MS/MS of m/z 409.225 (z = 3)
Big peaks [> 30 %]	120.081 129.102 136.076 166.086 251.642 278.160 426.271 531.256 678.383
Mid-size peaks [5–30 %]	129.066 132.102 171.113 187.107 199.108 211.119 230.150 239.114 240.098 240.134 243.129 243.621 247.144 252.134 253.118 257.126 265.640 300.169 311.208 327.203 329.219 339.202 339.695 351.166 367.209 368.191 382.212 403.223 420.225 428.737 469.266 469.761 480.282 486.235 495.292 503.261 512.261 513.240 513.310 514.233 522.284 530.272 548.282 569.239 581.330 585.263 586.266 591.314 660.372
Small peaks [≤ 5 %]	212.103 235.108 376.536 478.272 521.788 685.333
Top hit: QQKYPTKVSF, probability 0.99
Modifications: none | Formula: C57H88N14O16 | Calculated mass: 1224.6503 Da | Explained intensity: 58% | Cleavages seen: 6 of 9 | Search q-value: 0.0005 | Species: Homo sapiens | Residues whose order the peaks leave open: K3-Y4, K7-V8
Ions assigned: y1 (166.086), y2 (253.118), y4 (480.282), y5 (581.330), y6 (678.383), y6^2+ (339.695), b2 (257.126), b4 (548.282), y2-H2O (235.108), y6-H2O (660.372), b2-H2O (239.114), b2-NH3 (240.098), b3-H2O (367.209), b3-NH3 (368.191), b4-H2O (530.272), b4-NH3 (531.256), b4-H2O^2+ (265.640), b7-H2O^2+ (428.737), b8-H2O^2+ (478.272), b9-H2O^2+ (521.788), b9-NH3^2+ (522.284), parent-H2O^3+ (403.223), PT-CO internal (171.113), VS internal (187.107), PT internal (199.108), TK internal (230.150), TKV-H2O internal (311.208), PTK internal (327.203), TKV internal (329.219), QKY internal (420.225), PTKV internal (426.271), immonium F (120.081), immonium Y (136.076)

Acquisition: This sample is of Homo sapiens origin. Recorded for this sample: extract: HLA-I bound peptides (immunoprecipitation). Measurement was carried out with no protease digestion. Peptides were fragmented with HCD and the spectra were recorded on Orbitrap Fusion Lumos.